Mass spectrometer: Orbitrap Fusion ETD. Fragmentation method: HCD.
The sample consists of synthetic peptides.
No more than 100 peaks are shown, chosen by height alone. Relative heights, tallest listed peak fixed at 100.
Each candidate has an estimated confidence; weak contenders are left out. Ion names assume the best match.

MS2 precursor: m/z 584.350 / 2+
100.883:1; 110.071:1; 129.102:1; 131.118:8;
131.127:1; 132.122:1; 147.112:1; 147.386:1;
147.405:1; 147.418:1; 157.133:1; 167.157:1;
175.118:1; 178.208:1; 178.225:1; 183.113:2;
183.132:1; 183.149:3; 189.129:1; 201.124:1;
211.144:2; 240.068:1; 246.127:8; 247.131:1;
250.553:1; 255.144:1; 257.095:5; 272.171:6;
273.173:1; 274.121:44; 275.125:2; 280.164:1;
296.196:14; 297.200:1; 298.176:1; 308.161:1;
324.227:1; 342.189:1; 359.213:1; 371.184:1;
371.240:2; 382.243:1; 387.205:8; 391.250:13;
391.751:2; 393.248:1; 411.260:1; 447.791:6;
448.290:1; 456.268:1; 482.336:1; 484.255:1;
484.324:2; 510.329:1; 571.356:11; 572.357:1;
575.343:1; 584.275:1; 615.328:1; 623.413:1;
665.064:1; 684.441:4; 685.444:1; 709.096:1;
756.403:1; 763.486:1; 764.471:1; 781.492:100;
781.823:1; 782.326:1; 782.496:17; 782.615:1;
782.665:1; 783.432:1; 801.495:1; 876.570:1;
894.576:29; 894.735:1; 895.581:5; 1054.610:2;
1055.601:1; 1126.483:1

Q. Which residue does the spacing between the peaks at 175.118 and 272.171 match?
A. The step is 97.053; proline (P) has residue mass 97.053 and matches it.

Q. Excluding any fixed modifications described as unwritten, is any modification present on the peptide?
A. Yes, the peptide is modified: carbamidomethylation on C2.

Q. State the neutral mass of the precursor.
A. Computed: 1166.685 Da. Method: (m/z − 1.00728) × 2.

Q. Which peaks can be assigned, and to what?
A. 175.118 -> y1 +R | 272.171 -> y2 +P | 371.240 -> y3 +V | 484.324 -> y4 +L | 571.356 -> y5 +S | 684.441 -> y6 +I | 781.492 -> y7 +P | 391.250 -> y7 2+ | 894.576 -> y8 +L | 447.791 -> y8 2+ | 1054.610 -> y9 +C[Carbamidomethyl] | 274.121 -> b2 +LC[Carbamidomethyl] | 387.205 -> b3 +L | 484.255 -> b4 +P | 255.144 -> y2-NH3 | 763.486 -> y7-H2O | 764.471 -> y7-NH3 | 382.243 -> y7-H2O 2+ | 876.570 -> y8-H2O | 246.127 -> a2 | 359.213 -> a3 | 456.268 -> a4 | 575.343 -> precursor-H2O 2+ | 183.113 -> IS-H2O internal | 183.149 -> LP-CO internal | 201.124 -> IS internal | 211.144 -> LP internal | 280.164 -> PIS-H2O internal | 298.176 -> PIS internal | 324.227 -> LPI internal | 411.260 -> LPIS internal | 510.329 -> PISLV internal | 247.131 -> a2 13C | 273.173 -> y2 13C | 275.125 -> b2 13C | 391.751 -> y7 2+ 13C | 448.290 -> y8 2+ 13C | 572.357 -> y5 13C | 685.444 -> y6 13C | 782.496 -> y7 13C | 895.581 -> y8 13C | 1055.601 -> y9 13C

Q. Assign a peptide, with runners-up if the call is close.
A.
1) LC[Carbamidomethyl]LPISLVPR, probability 99%